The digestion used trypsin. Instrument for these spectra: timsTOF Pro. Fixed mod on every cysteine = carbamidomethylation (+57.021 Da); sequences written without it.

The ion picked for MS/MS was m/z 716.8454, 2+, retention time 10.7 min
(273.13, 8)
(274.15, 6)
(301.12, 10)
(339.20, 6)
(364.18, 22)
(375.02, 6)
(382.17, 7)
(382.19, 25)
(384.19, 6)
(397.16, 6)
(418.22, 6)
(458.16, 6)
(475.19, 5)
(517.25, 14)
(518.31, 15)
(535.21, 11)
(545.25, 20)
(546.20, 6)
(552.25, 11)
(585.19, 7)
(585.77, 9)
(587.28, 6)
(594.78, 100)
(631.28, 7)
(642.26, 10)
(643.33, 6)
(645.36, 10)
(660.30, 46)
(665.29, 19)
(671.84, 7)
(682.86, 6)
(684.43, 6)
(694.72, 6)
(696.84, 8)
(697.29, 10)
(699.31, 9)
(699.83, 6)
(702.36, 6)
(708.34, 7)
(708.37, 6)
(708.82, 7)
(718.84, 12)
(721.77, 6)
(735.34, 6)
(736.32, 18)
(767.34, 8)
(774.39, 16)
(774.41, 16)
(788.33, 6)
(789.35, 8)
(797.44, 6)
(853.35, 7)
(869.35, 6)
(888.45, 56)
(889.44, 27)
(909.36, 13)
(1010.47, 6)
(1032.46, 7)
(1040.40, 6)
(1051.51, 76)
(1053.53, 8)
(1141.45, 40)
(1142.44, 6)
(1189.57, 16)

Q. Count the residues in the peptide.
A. Residues: 11.

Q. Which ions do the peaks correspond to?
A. 364.18 (b3-H2O+), 382.19 (b3+), 517.25 (y8-H2O++), 535.21 (internal YNEQ), 545.25 (b4+), 585.77 (y9-H2O++), 594.78 (y9++), 642.26 (b5-NH3+), 645.36 (y5+), 660.30 (y10++), 708.34 (precursor-NH3++), 774.41 (y6+), 788.33 (b6+), 888.45 (y7+), 1051.51 (y8+)

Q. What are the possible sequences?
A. LMHYNEQTLQR, high, 99%

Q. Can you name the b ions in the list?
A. b3, b4 and b6.